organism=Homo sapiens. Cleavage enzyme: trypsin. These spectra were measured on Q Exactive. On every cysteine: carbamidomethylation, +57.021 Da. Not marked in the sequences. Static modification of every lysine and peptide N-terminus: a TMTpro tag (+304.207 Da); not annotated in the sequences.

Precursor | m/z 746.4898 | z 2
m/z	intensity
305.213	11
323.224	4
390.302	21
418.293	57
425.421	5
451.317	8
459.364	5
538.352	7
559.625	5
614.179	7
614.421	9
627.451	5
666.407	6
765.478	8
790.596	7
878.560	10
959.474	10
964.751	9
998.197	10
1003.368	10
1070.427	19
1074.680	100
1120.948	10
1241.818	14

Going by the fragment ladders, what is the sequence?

Precursor m/z = 746.4898, charge = 2+, neutral mass = 1490.965 Da.

y-ion ladder, read starting at the C-terminus, from H2O plus a proton (19.018):
y1 451.317: +432.299 = K(+304.21)
y2 538.352: +87.035 = S
y3 666.407: +128.055 = Q
y4 765.478: +99.071 = V
y5 878.560: +113.082 = L/I
y7 1074.680: +196.120 = possibly P + V
Remaining mass between the last y ion and MH+: 417.29 = L/I with the terminal +304.21

For the b series, read from the N-terminus and start from a proton (1.007):
b1 418.293: +417.286 = L/I with the terminal +304.21
b3 614.421: +196.128 = possibly P + V

These steps get as far as L[gap 196.128]LVQSK, leaving the gaps open. L = Leu or Ile.

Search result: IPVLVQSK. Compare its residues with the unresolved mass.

196.128 = PV (calculated 196.121)
The whole peptide comes to 1490.968 Da, against 1490.965 measured.

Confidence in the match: 99%
Peaks accounted for: y1 (451.317), y2 (538.352), y3 (666.407), y4 (765.478), y5 (878.560), y7 (1074.680), b1 (418.293), b3 (614.421), a1 (390.302), cleaved tag (305.213)